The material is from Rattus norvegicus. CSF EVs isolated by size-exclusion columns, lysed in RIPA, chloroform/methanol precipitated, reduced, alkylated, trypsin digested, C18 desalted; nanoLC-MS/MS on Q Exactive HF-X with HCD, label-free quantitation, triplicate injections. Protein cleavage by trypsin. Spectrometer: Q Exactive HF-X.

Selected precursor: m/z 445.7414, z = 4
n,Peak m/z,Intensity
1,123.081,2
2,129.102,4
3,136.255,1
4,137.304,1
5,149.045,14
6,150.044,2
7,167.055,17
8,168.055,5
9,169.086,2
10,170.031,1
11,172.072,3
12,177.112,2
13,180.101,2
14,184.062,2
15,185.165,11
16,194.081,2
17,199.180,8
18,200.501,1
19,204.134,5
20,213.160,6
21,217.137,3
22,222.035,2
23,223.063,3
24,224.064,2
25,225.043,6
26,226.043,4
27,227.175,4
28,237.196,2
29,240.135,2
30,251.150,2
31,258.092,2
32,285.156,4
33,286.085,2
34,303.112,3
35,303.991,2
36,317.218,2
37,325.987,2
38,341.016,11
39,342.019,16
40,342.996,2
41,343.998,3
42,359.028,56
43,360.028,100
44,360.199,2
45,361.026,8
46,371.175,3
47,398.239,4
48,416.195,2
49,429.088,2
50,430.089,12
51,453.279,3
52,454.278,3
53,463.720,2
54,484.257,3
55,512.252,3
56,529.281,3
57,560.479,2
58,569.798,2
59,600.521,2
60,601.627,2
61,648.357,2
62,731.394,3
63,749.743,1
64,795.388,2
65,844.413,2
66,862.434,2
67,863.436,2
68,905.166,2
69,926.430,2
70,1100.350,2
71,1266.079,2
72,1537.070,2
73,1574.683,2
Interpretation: LLGNMIVIMM[Oxidation]GHHLGK (85%) / LLGNMIVIM[Oxidation]MGHHLGK (5%)
The peaks do not settle the modification site.
PTMs: oxidation on M10 | Bonds covered: 10 of 15 | Observed mass: 1778.936 Da
Peak assignments, taking the likeliest candidate:
y2 204.134
y3 317.218
y4 454.278
y6 648.357
y7 795.388
y8 926.430
y8 2+ 463.720
y10 2+ 569.798
b2 227.175
b4 398.239
b5 529.281
y1-H2O 129.102
y7-CH4SO 731.394
y8-CH4SO 862.434
b5-NH3 512.252
a2 199.180
y8-CH4SO isotope 863.436